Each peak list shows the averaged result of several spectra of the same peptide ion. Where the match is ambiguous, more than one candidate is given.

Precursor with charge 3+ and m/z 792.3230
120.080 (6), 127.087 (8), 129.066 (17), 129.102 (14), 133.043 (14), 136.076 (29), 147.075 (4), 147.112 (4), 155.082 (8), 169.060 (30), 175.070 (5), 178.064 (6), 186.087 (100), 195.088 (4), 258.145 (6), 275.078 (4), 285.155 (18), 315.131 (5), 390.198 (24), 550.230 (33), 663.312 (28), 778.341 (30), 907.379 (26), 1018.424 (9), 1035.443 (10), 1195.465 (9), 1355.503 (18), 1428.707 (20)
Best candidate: GQVSSGTSSTQC[+57.0215]C[+57.0215]QEDLC[+57.0215]NEK
Assignment confidence: very strong, 99%
Bonds covered: 11 of 20 | Source protein: Lymphocyte antigen 6D (LY6D, Q14210) | Location: 75-95 | Taxon: Homo sapiens | Residues the ladder does not order: G1-Q2, S4-Q11, N19-E20
What each peak is: y1-H2O at 129.102; imm. C(cam) at 133.043; internal SS-CO at 147.075; y1 at 147.112; b2-NH3 at 169.060; internal SS at 175.070; b2 at 186.087; y2-H2O at 258.145; internal C[+57.0215]N at 275.078; b3 at 285.155; y3 at 390.198; y4 at 550.230; y5 at 663.312; y6 at 778.341; y7 at 907.379; y8-NH3 at 1018.424; y8 at 1035.443; y9 at 1195.465; y10 at 1355.503

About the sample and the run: The sample derives from Homo sapiens. Precursor fragmentation: HCD.